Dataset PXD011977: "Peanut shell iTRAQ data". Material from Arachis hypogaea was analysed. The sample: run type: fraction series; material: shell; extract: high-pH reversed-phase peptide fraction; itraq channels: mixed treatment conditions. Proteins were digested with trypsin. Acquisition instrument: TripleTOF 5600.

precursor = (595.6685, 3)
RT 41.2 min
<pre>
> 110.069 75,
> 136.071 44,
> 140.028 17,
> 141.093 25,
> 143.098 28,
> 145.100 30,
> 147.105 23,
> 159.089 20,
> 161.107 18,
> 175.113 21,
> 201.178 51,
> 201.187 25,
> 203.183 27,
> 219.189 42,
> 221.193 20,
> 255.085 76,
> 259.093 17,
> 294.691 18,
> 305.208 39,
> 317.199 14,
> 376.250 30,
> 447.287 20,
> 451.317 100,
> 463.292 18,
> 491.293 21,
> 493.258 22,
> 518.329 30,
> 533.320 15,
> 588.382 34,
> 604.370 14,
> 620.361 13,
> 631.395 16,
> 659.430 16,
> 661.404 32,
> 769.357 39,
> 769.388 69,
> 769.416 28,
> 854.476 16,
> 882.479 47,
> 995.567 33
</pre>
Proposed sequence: [iTRAQ8plex]-WYDLLMAHK[iTRAQ8plex] - 99%
PTMs: an iTRAQ 8-plex tag on the N-terminus and an iTRAQ 8-plex tag on K9
Monoisotopic mass: 1783.9905 Da
Intensity explained: 38%
Source protein: Succinate-semialdehyde dehydrogenase (Ahy_A07g035935, A0A445CEU3)
Location: 132-140
Precursor neutral mass: 1783.984 Da
Assignments:
451.317: y1
588.382: y2
294.691: y2^2+
659.430: y3
491.293: b1
769.388: b3
882.479: b4
995.567: b5
463.292: a1
854.476: a4
110.069: Imm-H
159.089: Imm-W